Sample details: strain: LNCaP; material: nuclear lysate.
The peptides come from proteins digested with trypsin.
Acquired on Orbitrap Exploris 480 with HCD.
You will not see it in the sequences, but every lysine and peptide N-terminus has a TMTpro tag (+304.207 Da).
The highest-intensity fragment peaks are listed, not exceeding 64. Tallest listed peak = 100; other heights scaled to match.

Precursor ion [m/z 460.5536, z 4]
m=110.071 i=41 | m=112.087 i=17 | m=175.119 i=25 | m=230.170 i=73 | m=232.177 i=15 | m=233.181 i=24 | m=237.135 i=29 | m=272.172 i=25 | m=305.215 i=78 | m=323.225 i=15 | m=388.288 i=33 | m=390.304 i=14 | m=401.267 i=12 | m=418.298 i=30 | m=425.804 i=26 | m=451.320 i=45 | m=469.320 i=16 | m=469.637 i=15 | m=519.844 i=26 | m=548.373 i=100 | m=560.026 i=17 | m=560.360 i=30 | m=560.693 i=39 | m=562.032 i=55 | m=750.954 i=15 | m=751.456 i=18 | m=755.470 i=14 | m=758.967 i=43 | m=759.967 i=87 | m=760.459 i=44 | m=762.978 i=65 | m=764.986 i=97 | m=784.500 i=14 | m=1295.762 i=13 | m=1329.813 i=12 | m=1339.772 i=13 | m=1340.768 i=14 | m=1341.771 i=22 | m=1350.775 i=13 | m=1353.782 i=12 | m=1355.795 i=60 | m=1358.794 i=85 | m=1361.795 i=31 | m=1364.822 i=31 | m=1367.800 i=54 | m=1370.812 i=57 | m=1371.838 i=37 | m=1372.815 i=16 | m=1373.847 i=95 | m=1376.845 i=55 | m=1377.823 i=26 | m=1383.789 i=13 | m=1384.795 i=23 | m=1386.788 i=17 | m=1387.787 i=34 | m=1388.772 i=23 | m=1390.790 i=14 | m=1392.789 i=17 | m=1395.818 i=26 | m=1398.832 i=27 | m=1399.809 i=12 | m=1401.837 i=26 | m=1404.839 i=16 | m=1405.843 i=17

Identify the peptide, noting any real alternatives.
1) LKSTPRPK, probability 99%

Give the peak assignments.
451.320 → y1+
548.373 → y2+
401.267 → y4++
418.298 → b1+
425.804 → b2++
469.320 → b3++
519.844 → b4++
784.500 → y4-NH3+
390.304 → a1+
112.087 → immonium R-NH3
305.215 → tag ion

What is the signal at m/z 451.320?
m/z 451.320, ion y1+, the last residue (K), charge 1+.